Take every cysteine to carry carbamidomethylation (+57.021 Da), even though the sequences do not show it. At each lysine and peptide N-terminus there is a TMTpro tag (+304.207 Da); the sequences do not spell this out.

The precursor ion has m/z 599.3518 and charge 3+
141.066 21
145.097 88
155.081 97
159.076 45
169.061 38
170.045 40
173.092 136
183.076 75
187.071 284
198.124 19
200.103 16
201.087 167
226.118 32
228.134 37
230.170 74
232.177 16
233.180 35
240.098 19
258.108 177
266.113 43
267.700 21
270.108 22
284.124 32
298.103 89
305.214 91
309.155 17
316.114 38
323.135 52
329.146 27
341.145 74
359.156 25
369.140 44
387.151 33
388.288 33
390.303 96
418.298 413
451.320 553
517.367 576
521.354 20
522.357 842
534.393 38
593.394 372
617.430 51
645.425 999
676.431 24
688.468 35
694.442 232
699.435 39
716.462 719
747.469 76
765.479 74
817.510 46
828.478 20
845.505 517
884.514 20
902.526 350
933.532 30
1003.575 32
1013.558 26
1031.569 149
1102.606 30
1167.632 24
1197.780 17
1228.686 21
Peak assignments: 451.320 -> y1 +K; 522.357 -> y2 +A; 593.394 -> y3 +A; 694.442 -> y4 +T; 765.479 -> y5 +A; 418.298 -> b1 +I; 517.367 -> b2 +V; 645.425 -> b3 +Q; 716.462 -> b4 +A; 845.505 -> b5 +E; 902.526 -> b6 +G; 1031.569 -> b7 +E; 1102.606 -> b8 +A; 676.431 -> y4-H2O; 747.469 -> y5-H2O; 933.532 -> y7-H2O; 699.435 -> b4-NH3; 828.478 -> b5-NH3; 884.514 -> b6-H2O; 1013.558 -> b7-H2O; 390.303 -> a1; 617.430 -> a3; 688.468 -> a4; 817.510 -> a5; 1003.575 -> a7; 145.097 -> internal-AT-CO; 155.081 -> internal-AT-H2O; 159.076 -> internal-EG-CO; 169.061 -> internal-EG-H2O; 173.092 -> internal-AT; 183.076 -> internal-AE-H2O; 187.071 -> internal-EG; 200.103 -> internal-QA; 201.087 -> internal-AE; 228.134 -> internal-VQ; 240.098 -> internal-AEG-H2O; 258.108 -> internal-AEG; 298.103 -> internal-EGE-H2O; 316.114 -> internal-EGE; 329.146 -> internal-QAE; 359.156 -> internal-GEAT; 387.151 -> internal-AEGE; 305.214 -> whole tag
Peptide: IVQAEGEATAAK, secure
Elemental formula: C66[13C]14H136N16[15N]4O25 | Monoisotopic mass: 1795.0337 Da | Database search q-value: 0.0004 | Organism: Python bivittatus | Stretches of unproven order: none

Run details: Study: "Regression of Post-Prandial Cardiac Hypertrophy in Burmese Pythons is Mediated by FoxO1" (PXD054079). The sample originates from Python bivittatus. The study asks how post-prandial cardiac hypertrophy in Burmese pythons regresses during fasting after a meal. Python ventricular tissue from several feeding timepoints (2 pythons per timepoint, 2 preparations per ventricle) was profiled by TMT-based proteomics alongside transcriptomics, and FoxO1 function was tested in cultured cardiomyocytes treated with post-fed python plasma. The sample: material: heart ventricle tissue; mixed: pooled feeding timepoints (TMT multiplex). Peptides were produced with trypsin as the protease. Acquired on Q Exactive HF-X. Fragment peaks have been charge-reduced to 1+ wherever their charge could be determined.